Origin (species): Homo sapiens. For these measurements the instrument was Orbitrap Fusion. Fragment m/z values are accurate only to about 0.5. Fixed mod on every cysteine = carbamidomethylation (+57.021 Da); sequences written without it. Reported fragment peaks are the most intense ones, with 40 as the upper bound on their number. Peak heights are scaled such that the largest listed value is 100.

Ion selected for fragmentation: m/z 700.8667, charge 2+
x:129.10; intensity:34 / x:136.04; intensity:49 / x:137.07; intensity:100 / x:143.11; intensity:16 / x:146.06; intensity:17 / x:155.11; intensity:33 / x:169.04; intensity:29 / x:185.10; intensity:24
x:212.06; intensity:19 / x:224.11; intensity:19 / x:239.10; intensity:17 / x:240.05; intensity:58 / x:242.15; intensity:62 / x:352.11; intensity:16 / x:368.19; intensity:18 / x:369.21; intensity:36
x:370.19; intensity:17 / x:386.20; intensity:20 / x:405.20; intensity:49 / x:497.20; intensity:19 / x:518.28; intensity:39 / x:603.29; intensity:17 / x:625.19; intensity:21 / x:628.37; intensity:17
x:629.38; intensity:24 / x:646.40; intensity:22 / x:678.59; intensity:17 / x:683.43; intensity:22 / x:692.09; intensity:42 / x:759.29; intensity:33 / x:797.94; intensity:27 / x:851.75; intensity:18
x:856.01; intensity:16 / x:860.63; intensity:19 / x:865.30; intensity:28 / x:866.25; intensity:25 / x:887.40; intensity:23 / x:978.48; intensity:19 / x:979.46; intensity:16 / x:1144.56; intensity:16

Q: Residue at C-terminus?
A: Lysine, written K.

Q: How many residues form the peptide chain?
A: Its length is 11 residues.

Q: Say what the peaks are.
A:
y1+ +K[+8.0142] 155.11
y2+ +S 242.15
y3+ +Y 405.20
y4+ +L 518.28
y5+ +Q 646.40
y6+ +L 759.29
y7+ +Q 887.40
y9+ +EQ 1144.56
b3+ +QQE 386.20
y1-H2O+ 137.07
y2-H2O+ 224.11
y5-H2O+ 628.37
y5-NH3+ 629.38
b2-H2O+ 239.10
b2-NH3+ 240.05
b3-H2O+ 368.19
b3-NH3+ 369.21
b4-NH3+ 497.20
b5-NH3+ 625.19
b8-H2O+ 978.48
parent-H2O++ 692.09
Y immonium 136.04

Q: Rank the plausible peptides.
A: QQEQQLQLYSK[+8.0142] (99%)

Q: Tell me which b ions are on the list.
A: b3.